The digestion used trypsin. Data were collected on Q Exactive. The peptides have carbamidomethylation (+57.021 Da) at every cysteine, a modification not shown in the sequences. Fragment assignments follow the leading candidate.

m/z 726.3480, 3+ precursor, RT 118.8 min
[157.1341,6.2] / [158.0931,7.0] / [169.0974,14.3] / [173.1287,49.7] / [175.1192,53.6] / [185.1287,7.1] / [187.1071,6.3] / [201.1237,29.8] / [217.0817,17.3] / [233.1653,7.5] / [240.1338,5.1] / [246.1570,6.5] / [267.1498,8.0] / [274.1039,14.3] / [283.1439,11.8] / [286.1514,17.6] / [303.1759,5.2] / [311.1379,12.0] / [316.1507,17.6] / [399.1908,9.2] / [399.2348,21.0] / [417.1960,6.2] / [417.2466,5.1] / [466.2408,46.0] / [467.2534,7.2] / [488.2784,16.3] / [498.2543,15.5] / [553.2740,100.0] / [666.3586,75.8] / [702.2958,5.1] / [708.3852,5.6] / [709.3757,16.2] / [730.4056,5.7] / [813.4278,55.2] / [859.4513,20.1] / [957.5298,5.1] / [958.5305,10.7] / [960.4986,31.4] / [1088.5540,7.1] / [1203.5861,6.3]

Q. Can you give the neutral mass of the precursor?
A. 2176.022 Da [(m/z − 1.00728) × 3].

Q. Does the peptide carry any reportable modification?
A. No, none.

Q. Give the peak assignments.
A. [(158.0931, "y1-NH3+"), (173.1287, "a2+"), (175.1192, "y1+"), (201.1237, "b2+"), (217.0817, "int(SE)"), (246.1570, "y2+"), (274.1039, "int(TDG)"), (316.1507, "int(SEV)"), (399.1908, "b4-H2O+"), (417.1960, "b4+"), (466.2408, "y4+"), (498.2543, "b5-H2O+"), (553.2740, "y5+"), (666.3586, "y6+"), (813.4278, "y7+"), (960.4986, "y8+"), (1088.5540, "y10+"), (1203.5861, "y11+")]

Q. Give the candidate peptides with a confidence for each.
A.
* SISEVLEDTDGAFFLSGYAR, 90%

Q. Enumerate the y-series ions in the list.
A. y1, y2, y4, y5, y6, y7, y8, y10 and y11.

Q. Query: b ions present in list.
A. b2 and b4.

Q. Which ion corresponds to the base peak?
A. Identity of m/z 553.2740: y5+ - the last 5 residues (SGYAR), charge 1+.